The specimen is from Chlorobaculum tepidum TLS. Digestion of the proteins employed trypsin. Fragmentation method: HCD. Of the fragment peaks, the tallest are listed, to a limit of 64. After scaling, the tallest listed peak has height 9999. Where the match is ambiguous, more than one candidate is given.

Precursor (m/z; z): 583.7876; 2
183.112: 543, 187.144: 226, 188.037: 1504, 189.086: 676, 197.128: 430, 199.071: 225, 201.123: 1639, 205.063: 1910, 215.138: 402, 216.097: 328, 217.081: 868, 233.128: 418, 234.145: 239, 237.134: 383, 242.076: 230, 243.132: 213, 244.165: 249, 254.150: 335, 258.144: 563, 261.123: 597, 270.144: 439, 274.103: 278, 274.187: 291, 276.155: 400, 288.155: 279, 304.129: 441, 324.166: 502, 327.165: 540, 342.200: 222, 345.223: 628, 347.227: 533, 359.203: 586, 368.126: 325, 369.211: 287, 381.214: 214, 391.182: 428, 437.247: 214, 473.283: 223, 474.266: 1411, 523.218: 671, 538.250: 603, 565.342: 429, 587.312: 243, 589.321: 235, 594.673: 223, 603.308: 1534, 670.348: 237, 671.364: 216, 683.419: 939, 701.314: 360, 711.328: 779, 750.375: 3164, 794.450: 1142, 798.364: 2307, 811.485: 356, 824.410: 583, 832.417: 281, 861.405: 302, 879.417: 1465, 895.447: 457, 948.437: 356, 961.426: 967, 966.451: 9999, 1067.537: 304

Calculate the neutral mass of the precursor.
Neutral mass: 1165.561 Da; formula: (m/z − 1.00728) × 2.

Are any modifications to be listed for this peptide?
Nope.

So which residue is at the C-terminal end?
Arginine, symbol R.

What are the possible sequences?
SISEFEEAVR
Reliability: very high, 99%

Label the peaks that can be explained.
274.187 -> y2, 345.223 -> y3, 474.266 -> y4, 603.308 -> y5, 750.375 -> y6, 879.417 -> y7, 966.451 -> y8, 201.123 -> b2, 288.155 -> b3, 861.405 -> y7-H2O, 948.437 -> y8-H2O, 183.112 -> b2-H2O, 270.144 -> b3-H2O, 189.086 -> internal-SE-CO, 199.071 -> internal-SE-H2O, 217.081 -> internal-SE

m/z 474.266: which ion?
The signal at m/z 474.266 is annotated y4: the last 4 residues (EAVR), charge 1+.

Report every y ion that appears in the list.
y2, y3, y4, y5, y6, y7 and y8.